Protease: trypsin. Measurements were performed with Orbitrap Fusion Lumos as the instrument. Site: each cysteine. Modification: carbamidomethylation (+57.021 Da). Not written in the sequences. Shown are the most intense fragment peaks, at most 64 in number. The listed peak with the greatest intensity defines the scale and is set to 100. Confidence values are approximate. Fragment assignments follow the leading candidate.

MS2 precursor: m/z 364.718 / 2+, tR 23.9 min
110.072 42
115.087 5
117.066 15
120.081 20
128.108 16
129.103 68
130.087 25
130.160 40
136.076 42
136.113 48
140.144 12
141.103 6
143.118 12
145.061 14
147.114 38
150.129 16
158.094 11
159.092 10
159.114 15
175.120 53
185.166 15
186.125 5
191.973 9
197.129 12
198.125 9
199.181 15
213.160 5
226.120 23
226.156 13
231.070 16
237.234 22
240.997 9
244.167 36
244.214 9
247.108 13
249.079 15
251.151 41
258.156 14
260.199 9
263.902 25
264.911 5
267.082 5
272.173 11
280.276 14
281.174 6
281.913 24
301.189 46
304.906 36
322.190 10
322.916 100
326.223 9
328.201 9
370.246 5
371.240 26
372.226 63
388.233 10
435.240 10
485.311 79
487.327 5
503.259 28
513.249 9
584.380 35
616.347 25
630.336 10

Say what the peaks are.
147.114 y1, 244.167 y2, 301.189 y3, 372.226 y4, 485.311 y5, 584.380 y6, 145.061 b2, 129.103 y1-H2O, 130.087 y1-NH3, 226.156 y2-H2O, 226.120 b3-H2O, 117.066 a2

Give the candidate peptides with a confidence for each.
{"GSVLAGPK": "near certain, 99%"}

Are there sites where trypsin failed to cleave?
Missed cleavages: none.

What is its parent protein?
Actin-binding protein WASF2 (Wasf2, Q8BH43), residues 283 to 290.

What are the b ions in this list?
b2.

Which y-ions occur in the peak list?
y1, y2, y3, y4, y5 and y6.